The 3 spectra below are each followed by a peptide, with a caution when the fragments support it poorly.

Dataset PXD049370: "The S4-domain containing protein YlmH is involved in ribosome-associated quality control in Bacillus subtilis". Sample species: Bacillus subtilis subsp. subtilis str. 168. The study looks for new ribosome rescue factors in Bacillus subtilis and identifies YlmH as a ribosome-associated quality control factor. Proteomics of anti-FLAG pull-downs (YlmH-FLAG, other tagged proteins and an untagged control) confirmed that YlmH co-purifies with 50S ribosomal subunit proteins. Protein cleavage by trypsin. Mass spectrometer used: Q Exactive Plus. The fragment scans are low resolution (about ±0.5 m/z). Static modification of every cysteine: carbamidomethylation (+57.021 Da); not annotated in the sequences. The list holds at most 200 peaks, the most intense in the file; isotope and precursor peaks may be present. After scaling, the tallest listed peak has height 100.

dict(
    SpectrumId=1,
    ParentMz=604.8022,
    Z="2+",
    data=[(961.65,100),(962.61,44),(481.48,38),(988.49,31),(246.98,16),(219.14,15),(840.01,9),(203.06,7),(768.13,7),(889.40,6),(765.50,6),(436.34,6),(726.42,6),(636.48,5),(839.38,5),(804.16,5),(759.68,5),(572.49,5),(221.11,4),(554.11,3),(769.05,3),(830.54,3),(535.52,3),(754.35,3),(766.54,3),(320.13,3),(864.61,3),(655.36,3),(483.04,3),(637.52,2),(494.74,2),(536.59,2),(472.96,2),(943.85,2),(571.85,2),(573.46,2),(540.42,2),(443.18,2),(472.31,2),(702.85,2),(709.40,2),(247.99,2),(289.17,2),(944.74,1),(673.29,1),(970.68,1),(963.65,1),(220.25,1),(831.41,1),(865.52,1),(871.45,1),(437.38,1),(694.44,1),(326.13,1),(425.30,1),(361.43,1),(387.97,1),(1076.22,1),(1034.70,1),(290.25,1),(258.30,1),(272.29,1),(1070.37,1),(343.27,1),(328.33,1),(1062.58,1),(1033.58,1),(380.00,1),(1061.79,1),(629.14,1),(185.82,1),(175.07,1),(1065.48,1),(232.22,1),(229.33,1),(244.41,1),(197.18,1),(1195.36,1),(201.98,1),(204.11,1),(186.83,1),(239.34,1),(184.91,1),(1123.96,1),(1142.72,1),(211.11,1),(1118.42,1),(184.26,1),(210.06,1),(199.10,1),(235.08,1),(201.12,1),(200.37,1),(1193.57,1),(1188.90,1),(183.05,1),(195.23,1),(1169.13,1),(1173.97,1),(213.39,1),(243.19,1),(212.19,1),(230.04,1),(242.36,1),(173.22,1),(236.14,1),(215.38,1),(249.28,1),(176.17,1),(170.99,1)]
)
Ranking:
1. M(ox)VPVETVFN(deam)R: 50%
2. M(ox)VPVETVFNR at M+1: 25%
Interpreted peaks, assuming the first:
219.14,a(2)
246.98,b(2)
572.49,b(5)
573.46,b(5)+i
655.36,b(6)-H2O
754.35,b(7)-H2O
962.61,y(8)
963.65,y(8)+i

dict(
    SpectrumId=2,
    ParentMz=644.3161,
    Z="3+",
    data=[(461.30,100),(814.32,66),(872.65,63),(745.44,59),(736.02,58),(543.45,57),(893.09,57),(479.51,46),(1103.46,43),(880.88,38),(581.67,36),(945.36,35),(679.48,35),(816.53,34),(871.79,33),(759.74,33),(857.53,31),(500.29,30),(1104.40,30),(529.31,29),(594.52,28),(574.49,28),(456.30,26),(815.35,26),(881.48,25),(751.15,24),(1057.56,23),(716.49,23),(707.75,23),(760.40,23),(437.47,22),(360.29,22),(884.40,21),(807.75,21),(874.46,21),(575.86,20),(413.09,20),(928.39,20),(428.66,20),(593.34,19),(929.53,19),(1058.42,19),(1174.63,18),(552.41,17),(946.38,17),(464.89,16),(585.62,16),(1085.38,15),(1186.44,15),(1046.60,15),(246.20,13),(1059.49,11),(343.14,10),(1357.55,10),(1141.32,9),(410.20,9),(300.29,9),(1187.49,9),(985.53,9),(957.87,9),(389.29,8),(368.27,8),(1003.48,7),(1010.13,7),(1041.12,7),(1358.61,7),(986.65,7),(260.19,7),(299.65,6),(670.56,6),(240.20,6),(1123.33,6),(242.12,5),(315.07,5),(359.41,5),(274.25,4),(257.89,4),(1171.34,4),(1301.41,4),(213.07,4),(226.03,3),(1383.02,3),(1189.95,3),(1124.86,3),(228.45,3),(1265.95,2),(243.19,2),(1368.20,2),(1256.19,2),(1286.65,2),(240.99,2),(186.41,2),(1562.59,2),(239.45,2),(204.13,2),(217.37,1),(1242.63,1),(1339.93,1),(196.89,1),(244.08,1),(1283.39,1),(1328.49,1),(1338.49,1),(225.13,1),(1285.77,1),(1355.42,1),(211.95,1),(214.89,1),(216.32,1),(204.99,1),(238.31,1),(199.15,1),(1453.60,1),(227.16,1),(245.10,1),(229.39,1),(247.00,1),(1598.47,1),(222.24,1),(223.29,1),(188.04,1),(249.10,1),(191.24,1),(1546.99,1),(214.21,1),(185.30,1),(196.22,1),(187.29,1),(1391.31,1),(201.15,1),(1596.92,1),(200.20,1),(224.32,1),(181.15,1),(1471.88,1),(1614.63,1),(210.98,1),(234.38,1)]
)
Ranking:
1. AVELSNENAEQ(deam)NGITNVK: 90%
2. AVELSNENAEQN(deam)GITNVK: 10%
Interpreted peaks, assuming the first:
246.20,y(2)
300.29,b(3)
343.14,y(3)-NH3
360.29,y(3)
461.30,y(4)
464.89,b(9)(2+)
500.29,b(5)
574.49,y(5)
670.56,b(13)-H2O(2+)
679.48,b(13)(2+)
716.49,y(13)(2+)
736.02,b(14)(2+)
745.44,y(7)
759.74,y(14)(2+)
816.53,y(15)(2+)
857.53,b(8)
874.46,y(8)
880.88,y(16)(2+)
893.09,b(17)(2+)
928.39,b(9)
985.53,y(9)-H2O
1003.48,y(9)
1057.56,b(10) or y(10)-NH3
1186.44,b(11)
1187.49,b(11)+i
1357.55,b(13)
1358.61,b(13)+i

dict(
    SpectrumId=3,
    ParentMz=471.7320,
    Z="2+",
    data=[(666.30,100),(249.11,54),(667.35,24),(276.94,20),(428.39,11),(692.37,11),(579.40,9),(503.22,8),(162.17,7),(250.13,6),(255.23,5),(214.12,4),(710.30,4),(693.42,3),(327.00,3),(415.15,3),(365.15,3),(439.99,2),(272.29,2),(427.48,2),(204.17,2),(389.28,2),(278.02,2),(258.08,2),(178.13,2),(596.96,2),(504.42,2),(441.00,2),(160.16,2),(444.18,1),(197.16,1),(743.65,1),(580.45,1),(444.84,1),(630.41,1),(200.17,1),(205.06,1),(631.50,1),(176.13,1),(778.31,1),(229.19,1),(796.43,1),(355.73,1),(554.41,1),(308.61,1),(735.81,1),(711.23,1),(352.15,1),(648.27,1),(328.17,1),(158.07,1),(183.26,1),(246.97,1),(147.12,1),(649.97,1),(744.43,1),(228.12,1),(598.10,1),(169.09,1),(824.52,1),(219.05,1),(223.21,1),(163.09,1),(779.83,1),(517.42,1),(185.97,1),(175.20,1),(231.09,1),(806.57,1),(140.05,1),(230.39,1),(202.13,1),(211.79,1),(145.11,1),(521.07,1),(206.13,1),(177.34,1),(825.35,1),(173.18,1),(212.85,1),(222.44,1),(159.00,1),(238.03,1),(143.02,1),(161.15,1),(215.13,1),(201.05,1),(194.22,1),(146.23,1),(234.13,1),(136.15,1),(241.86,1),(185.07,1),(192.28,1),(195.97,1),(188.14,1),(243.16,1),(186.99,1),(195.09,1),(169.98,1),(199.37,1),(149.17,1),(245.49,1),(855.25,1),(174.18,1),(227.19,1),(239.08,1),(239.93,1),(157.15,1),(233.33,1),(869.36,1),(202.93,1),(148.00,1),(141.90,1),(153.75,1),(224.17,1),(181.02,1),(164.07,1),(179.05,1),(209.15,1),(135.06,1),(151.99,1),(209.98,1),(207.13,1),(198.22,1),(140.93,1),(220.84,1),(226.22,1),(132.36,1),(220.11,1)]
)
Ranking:
1. (+26)-SYYNLEK: 85%
Interpreted peaks:
249.11,a(2)
276.94,b(2)
389.28,y(3)
415.15,y(6)(2+)
439.99,b(3)
503.22,y(4)
666.30,y(5)